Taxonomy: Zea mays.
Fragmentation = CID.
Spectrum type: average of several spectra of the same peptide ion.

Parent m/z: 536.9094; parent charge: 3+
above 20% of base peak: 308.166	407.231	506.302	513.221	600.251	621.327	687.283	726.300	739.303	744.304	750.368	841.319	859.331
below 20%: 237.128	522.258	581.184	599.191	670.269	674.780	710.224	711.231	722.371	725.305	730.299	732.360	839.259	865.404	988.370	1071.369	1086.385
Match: VHAVVDEDGSSHDEL (prob. 99%)
Explained intensity: 89% | Backbone bonds with an ion: 12 of 14 | Residues whose order the peaks leave open: V1-H2, H12-D13
Ions assigned: 513.221 y4 | 600.251 y5 | 687.283 y6 | 744.304 y7 | 859.331 y8 | 988.370 y9 | 237.128 b2 | 308.166 b3 | 407.231 b4 | 506.302 b5 | 621.327 b6 | 750.368 b7 | 865.404 b8 | 674.780 b13++ | 739.303 b14++ | 726.300 y7-H2O | 841.319 y8-H2O | 732.360 b7-H2O | 730.299 b14-H2O++ | 722.371 a7